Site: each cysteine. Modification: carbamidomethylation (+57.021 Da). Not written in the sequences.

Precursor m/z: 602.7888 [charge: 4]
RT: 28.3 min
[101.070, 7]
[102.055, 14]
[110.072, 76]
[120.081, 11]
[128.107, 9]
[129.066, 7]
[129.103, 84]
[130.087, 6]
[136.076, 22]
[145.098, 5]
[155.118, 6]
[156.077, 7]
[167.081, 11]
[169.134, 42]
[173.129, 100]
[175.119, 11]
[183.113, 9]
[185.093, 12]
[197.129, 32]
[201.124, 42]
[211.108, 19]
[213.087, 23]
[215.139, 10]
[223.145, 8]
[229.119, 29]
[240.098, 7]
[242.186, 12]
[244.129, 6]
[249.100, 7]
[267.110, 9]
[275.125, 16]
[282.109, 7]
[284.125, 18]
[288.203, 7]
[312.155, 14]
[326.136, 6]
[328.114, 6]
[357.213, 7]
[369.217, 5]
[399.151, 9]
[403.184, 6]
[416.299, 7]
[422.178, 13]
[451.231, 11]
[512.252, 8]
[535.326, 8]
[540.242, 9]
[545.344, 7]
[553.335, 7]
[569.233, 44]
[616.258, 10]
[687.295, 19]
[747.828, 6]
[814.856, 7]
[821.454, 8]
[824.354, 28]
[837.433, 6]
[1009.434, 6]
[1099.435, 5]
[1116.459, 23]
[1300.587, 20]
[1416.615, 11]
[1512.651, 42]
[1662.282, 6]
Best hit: [+27.9949]-TVDPVLKDPDAIYEHAGHHHE - 15%; or TVDPVLK[+27.9949]DPDAIYEHAGHHHE - 10%; or T[+27.9949]VDPVLKDPDAIYEHAGHHHE - 5%
Ion assignments, taking the likeliest candidate:
y(3)	422.178
y(5)	616.258
y(6)	687.295
y(7)	824.354
y(9)	1116.459
y(11)	1300.587
y(13)	1512.651
b(2)	229.119
y(2)-H2O	267.110
y(13)-H2O 2+	747.828
b(2)-H2O	211.108
b(3)-H2O	326.136
a(1)	102.055
a(2)	201.124
int. PDA	284.125
int. VDP	312.155
int. DPD	328.114
int. LKD	357.213
int. DPDA	399.151
int. HAGH	403.184
int. PVLKD	553.335
H immonium	110.072
Y immonium	136.076

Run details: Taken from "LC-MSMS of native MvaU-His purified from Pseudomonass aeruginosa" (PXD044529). Species sampled: Pseudomonas aeruginosa PAO1. Protease used: trypsin. Data were collected on Q Exactive.